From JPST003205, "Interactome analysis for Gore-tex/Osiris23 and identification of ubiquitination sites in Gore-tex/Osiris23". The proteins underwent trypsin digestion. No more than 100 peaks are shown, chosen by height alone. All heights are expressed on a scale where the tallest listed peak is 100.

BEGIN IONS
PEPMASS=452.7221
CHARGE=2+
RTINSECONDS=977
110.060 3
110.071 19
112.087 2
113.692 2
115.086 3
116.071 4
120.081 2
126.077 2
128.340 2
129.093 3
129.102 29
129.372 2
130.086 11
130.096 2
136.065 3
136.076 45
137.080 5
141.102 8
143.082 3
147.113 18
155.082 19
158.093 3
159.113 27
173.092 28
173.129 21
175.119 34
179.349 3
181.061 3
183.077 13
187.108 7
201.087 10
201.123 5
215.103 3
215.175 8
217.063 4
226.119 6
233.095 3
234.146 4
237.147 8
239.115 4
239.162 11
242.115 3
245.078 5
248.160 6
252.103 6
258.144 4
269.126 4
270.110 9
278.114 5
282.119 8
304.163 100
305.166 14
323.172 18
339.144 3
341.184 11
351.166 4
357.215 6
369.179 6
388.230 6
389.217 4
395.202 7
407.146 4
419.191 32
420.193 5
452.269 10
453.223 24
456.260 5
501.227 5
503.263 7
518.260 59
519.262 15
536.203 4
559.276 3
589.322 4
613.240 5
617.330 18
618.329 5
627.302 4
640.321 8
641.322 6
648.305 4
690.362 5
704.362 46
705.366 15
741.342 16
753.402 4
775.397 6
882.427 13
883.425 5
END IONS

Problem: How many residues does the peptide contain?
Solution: Length: 8 residues.

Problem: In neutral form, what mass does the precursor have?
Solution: 903.430 Da, found by subtracting 1.00728 from the m/z and multiplying the difference by 2.

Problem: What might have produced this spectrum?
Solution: EASVVDER
Match confidence: near certain

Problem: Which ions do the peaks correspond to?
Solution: 112.09 is imm R-NH3, 158.09 is y1-NH3, 159.11 is internal SV-CO, 173.09 is a2, 175.12 is y1, 183.08 is b2-H2O, 187.11 is internal SV, 201.09 is b2, 215.10 is internal VD, 245.08 is internal DE, 258.14 is internal ASV, 270.11 is b3-H2O, 304.16 is y2, 305.17 is y2 M+1, 357.22 is internal ASVV, 369.18 is b4-H2O, 419.19 is y3, 420.19 is y3 M+1, 501.23 is y4-NH3, 518.26 is y4, 519.26 is y4 M+1, 617.33 is y5, 618.33 is y5 M+1, 704.36 is y6, 705.37 is y6 M+1, 775.40 is y7

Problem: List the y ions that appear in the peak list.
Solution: y1, y2, y3, y4, y5, y6 and y7.

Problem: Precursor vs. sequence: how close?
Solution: That is an error of -0.1 ppm, since the calculated m/z is 452.7222.